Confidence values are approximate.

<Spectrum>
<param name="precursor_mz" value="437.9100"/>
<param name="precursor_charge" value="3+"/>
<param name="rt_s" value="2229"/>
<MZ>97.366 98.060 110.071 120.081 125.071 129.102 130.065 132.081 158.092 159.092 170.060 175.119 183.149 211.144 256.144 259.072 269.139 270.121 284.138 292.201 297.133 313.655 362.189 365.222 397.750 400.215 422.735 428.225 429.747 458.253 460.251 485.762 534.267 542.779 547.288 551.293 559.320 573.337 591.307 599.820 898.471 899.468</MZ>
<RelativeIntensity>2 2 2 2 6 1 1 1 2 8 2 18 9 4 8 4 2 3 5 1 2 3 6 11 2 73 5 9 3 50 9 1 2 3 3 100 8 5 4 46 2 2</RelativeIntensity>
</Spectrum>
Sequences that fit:
  LPWADRPTTVR (0.99)
Modified residues: none
Calculated monoisotopic mass: 1310.7095 Da
Intensity explained: 82%
Cleavages seen: 7 of 10
From protein: Translocation and assembly module TamB C-terminal domain-containing protein (Pden_2678, A1B5H1)
Position in protein: 366-376
Organism: Paracoccus denitrificans
Observed mass: 1310.708 Da
Order not fixed by the main ion series: P7-V10
Peak annotations:
175.12 y(1)+
573.34 y(5)+
365.22 y(6)++
422.74 y(7)++
458.25 y(8)++
551.29 y(9)++
599.82 y(10)++
400.22 y(10)+++
211.14 b(2)+
158.09 y(1)-NH3+
898.47 y(8)-NH3+
542.78 y(9)-NH3++
591.31 y(10)-NH3++
183.15 a(2)+
256.14 PW-CO internal
284.14 PW internal
159.09 imm. W
899.47 y(8)-NH3+ M+1

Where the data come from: The sample is from Paracoccus denitrificans SD1. Experimental condition: material: cells. Digestion protease: trypsin. The fragmentation method was HCD, and the measurements were made on Orbitrap Exploris 480.